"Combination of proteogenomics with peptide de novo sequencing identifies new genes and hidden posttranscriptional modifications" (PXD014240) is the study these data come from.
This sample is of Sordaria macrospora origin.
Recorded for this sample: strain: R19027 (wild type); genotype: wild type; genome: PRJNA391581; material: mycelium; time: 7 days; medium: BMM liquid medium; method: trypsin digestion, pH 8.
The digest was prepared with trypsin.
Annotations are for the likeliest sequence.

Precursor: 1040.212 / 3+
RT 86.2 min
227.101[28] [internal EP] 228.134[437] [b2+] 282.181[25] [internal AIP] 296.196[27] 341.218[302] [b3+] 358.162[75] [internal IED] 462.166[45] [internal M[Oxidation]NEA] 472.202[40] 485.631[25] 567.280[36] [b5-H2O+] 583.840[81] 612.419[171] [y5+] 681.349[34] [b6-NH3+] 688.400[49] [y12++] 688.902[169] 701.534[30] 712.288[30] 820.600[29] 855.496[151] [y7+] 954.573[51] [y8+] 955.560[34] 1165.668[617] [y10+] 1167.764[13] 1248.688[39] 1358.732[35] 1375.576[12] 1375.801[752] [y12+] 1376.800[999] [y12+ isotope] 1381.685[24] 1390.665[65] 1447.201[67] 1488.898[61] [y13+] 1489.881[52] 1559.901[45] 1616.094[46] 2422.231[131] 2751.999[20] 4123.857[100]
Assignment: NLIEDLGDEAVM[Oxidation]NEAIPLPNVNEPVLRK (prob. 0.90)
Formula: C135H224N36O46S | Explained intensity: 77% | Bond coverage: 8 of 27 | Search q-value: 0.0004 | Protein: E3 ubiquitin ligase complex SCF subunit (SMACR_01944, A0A8S8ZGP0) | Species: Sordaria macrospora | Observed mass: 3117.614 Da | Stretches of unproven order: N1-L2, E4-A15, P17-L18, P19-N20, N22-E23, P24-K28